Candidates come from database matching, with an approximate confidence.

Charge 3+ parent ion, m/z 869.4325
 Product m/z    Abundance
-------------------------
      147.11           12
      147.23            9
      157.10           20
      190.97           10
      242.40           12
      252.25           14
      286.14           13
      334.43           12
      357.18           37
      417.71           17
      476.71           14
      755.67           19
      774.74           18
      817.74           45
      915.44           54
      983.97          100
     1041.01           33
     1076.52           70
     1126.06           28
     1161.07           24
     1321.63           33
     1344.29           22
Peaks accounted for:
147.11: y1 +K
915.44: y16++
983.97: y17++ +H
1161.07: y21++
157.10: b2 +GV
286.14: b3 +E
357.18: b4 +A
Interpretation: GVEAVAIHGGKDQEDREYAISSFK 0.90
Calculated monoisotopic mass: 2605.2772 Da
Precursor mass error: -0.6 ppm
Bond coverage: 6 of 23
Precursor neutral mass: 2605.276 Da
Stretches of unproven order: G1-V2, V5-I7, G9-F23

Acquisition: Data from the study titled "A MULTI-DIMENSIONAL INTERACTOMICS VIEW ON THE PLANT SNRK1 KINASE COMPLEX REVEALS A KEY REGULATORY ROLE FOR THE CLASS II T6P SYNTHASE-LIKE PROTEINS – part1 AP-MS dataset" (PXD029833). Origin (species): Arabidopsis thaliana. Peptides were produced with trypsin as the protease.